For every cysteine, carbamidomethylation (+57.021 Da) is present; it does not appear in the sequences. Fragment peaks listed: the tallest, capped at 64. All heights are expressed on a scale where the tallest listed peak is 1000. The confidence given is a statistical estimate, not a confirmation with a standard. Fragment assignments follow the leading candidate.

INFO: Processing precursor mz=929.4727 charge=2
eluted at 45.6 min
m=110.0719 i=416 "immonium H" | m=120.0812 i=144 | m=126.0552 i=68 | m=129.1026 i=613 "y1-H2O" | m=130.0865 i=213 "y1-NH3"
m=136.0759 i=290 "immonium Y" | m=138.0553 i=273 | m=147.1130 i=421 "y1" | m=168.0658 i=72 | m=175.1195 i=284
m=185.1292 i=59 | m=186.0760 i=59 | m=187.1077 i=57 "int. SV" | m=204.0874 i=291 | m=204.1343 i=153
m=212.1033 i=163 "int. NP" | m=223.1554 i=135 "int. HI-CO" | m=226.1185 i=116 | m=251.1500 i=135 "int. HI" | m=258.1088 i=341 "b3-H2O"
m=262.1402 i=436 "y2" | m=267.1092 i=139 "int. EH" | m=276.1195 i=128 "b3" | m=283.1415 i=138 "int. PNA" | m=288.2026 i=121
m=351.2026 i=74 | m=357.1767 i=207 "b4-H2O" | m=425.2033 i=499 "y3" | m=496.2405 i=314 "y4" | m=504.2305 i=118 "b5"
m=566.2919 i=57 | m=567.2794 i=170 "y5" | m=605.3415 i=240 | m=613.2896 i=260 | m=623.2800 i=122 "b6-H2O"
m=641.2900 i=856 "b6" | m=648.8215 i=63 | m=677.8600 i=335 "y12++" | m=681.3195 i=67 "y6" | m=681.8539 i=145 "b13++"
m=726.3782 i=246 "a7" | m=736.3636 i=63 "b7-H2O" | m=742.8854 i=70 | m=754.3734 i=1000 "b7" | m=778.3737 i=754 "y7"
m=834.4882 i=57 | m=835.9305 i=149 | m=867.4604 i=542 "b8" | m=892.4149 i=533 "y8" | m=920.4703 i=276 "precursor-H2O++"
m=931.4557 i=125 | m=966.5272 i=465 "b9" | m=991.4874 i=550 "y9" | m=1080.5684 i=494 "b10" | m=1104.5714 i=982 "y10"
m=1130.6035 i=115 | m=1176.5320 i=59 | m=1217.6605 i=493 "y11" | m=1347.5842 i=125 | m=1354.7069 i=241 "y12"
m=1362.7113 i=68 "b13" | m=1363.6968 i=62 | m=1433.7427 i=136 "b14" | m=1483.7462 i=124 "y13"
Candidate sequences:
* STSVEHIIVNPNAAYDK (high)
PTMs: none
Elemental formula: C81H128N22O28
Monoisotopic mass: 1856.9268 Da
Precursor mass error: +2.2 ppm
Matched intensity: 81%
Bond coverage: 14 of 16
Organism: Homo sapiens
Observed mass: 1856.931 Da

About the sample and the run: Sample: Homo sapiens. The sample: material: kidney tissue; method: LC-MS/MS, Q Exactive HF. Ion dissociation was performed by HCD.